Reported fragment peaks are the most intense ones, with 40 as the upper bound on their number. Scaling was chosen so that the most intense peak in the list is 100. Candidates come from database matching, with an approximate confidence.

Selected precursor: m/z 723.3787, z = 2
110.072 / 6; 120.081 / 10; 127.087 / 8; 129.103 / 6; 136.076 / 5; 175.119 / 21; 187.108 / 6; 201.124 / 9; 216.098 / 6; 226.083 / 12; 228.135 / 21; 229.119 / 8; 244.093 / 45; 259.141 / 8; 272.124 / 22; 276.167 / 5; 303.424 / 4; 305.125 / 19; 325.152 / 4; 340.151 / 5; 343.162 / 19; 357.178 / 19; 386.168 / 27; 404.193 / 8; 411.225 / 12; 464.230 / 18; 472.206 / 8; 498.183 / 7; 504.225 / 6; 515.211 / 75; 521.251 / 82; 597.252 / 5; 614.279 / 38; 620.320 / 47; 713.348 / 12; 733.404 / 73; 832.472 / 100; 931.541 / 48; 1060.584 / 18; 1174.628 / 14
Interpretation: (carb)-DINEVVLVGGMTR
P(correct): 0.80
Runners-up: another sequence or form (prob. 0.20)
Measured neutral mass: 1444.743 Da
Labelled peaks:
175.119 → y1+
276.167 → y2+
464.230 → y4+
521.251 → y5+
620.320 → y6+
733.404 → y7+
832.472 → y8+
931.541 → y9+
1060.584 → y10+
1174.628 → y11+
272.124 → b2+
386.168 → b3+
515.211 → b4+
614.279 → b5+
713.348 → b6+
259.141 → y2-NH3+
504.225 → y5-NH3+
498.183 → b4-NH3+
597.252 → b5-NH3+
201.124 → int EV-CO
216.098 → int NE-CO
226.083 → int NE-H2O
228.135 → int IN
229.119 → int EV
244.093 → int NE
325.152 → int NEV-H2O
343.162 → int NEV
357.178 → int INE

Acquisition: The specimen is from Candidatus Nitrospira inopinata. Cleavage enzyme: trypsin. Mass spectrometer: Q Exactive HF. Fragmentation method: HCD.